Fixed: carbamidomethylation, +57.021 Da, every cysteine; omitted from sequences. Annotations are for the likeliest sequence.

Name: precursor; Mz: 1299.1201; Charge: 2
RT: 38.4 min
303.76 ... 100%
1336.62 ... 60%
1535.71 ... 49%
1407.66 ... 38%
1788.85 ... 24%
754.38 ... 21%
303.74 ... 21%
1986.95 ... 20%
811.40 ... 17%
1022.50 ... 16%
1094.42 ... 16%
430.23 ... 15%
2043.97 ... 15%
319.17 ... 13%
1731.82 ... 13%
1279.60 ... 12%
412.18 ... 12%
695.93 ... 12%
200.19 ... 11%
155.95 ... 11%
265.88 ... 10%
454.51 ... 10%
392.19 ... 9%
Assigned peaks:
m/z 1336.62: y15
m/z 1535.71: y18
m/z 1407.66: y16
m/z 1788.85: y21
m/z 754.38: y8
m/z 1986.95: y23
m/z 811.40: y9
m/z 1022.50: y11
m/z 2043.97: y24
m/z 319.17: y3
m/z 1731.82: y20
m/z 1279.60: y14
Candidate sequences:
#1 GENGPVGPTGPVGAAGP(ox)SGPNGPP(ox)GPAGSR (very weak, 30%)

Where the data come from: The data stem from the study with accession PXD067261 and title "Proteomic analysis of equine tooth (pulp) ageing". Sampled organism(s): Equus caballus. The sample: material: dental pulp of cheek tooth; extract: guanidine hydrochloride extract. Proteins were cut into peptides with trypsin. Spectrometer: Q Exactive HF.